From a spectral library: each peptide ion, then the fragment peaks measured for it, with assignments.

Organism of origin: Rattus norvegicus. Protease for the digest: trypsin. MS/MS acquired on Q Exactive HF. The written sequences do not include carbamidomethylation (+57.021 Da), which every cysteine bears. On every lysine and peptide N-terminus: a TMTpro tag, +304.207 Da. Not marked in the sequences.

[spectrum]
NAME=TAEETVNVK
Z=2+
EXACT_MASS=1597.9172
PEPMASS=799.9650
[1598.922, 100] precursor;
[1441.798, 47];
[1437.785, 44];
[1049.542, 18] b7;
[451.319, 17] y1;
[664.431, 16] y3;
[1148.610, 15] b8;
[935.500, 13] b6;
[836.430, 13] b5;
[735.384, 10] b4;
[1423.776, 9];
[550.388, 7] y2;
[406.262, 7] b1;
[606.341, 7] b3;
[864.546, 6] y5;
[230.170, 6];
[1420.768, 6];
[763.499, 6] y4;
[305.214, 5] intact tag;
[1581.899, 5];
[1193.669, 5] y8;
[917.489, 4] b6-H2O;
[1294.716, 4];
[993.588, 4] y6;
[790.960, 4] precursor-H2O^2;
[233.180, 4];
[477.299, 4] b2;
[1369.760, 4];
[1122.632, 4] y7;
[1366.751, 3];
[818.421, 3] b5-H2O;
[1553.896, 2];
[907.505, 2] a6;
[232.177, 2];
[1120.618, 2] a8;
[1307.743, 2];
[1396.770, 2];
[1021.549, 2] a7;
[2241.237, 2];
[707.387, 2] a4;
[388.287, 2];
[2237.223, 2];
[891.474, 1];
[1165.624, 1];
[578.346, 1] a3;
[1091.625, 1];
[1419.779, 1];
[1212.633, 1];
[1206.611, 1];
[1010.610, 1];
[808.435, 1] a5;
[1031.529, 1] b7-H2O;
[378.267, 1] a1;
[449.307, 1] a2;
[792.398, 1];
[647.404, 1] y3-NH3;
[1393.761, 1]
Conf.: firm

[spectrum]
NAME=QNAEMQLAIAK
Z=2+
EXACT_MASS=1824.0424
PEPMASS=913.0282
[1176.599, 100];
[1825.052, 90] precursor;
[684.399, 66];
[530.325, 50];
[883.425, 47];
[1663.916, 38];
[1667.926, 32];
[1190.614, 29] b8;
[1006.493, 26] b6;
[522.356, 23] y2;
[1079.547, 23];
[1119.578, 22] b7;
[747.395, 22] b4;
[451.319, 21] y1;
[781.452, 18];
[1361.679, 17];
[706.478, 16] y4;
[1302.697, 15];
[878.435, 14] b5;
[635.441, 13] y3;
[433.272, 11] b1;
[1808.024, 10];
[1374.741, 10] b10;
[230.170, 10];
[819.561, 9] y5;
[305.214, 9] intact tag;
[502.331, 9];
[547.315, 9] b2;
[1158.580, 9];
[618.352, 8] b3;
[1304.661, 8];
[1649.903, 7];
[1046.594, 7];
[1078.661, 7] y7;
[878.504, 6];
[233.180, 6];
[294.181, 6];
[1061.574, 6];
[982.494, 6];
[1954.989, 5];
[947.621, 5] y6;
[1103.617, 5];
[231.097, 5];
[169.133, 5];
[1646.894, 5];
[138.055, 5];
[1392.782, 5] y10;
[517.277, 5];
[362.236, 4];
[1474.761, 4];
[1207.704, 4] y8;
[714.356, 4];
[1261.686, 4];
[560.284, 4];
[1595.886, 3];
[1247.638, 3];
[1278.741, 3] y9;
[323.169, 3];
[323.225, 3];
[895.460, 3];
[719.400, 3] a4;
[1243.675, 3];
[232.177, 3];
[1524.843, 3]
Conf.: firm

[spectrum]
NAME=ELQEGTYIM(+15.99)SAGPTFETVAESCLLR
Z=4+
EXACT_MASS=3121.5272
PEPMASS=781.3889
[848.428, 100] y7;
[944.500, 45] b6-H2O;
[777.392, 45] y6;
[136.076, 44] Imm-Y;
[962.511, 41] b6;
[120.081, 38] Imm-F;
[675.399, 37] b3;
[648.349, 33] y5;
[1125.574, 33] b7;
[1048.545, 30] y9;
[1107.563, 27] b7-H2O;
[947.497, 27] y8;
[804.443, 27] b4;
[547.341, 22] b2;
[1238.659, 19] b8;
[861.464, 18] b5;
[1177.588, 16] y10;
[1079.568, 15];
[434.257, 15] b1;
[175.119, 14] y1;
[1476.893, 12];
[360.154, 9];
[1220.647, 9] b8-H2O;
[561.318, 9] y4;
[1767.912, 9];
[1579.777, 9] y14;
[1324.655, 8] y11;
[934.517, 8] a6;
[1118.536, 8];
[607.308, 8];
[213.087, 7];
[1367.682, 7] b9-H2O;
[1151.710, 7];
[1361.847, 6];
[1159.578, 6] y10-H2O;
[1620.843, 6];
[2341.300, 6];
[1522.758, 6] y13;
[173.128, 6];
[1561.973, 6];
[2181.183, 6];
[1385.692, 6] b9;
[1097.580, 6] a7;
[564.364, 5];
[238.118, 5] int(GPT-H2O);
[288.203, 5] y2;
[171.113, 5] int(VA);
[1436.704, 5];
[759.379, 5] y6-H2O;
[888.445, 5];
[451.320, 5];
[1543.754, 5] b11;
[906.456, 5];
[1739.921, 4];
[256.129, 4] int(GPT);
[277.118, 4] int(FE);
[235.075, 4] int(M(+15.99)S);
[475.217, 4] int(PTFE);
[181.097, 4];
[1300.733, 4];
[1333.855, 4];
[1600.785, 4] b12;
[933.994, 4];
[1306.645, 4] y11-H2O
Conf.: firm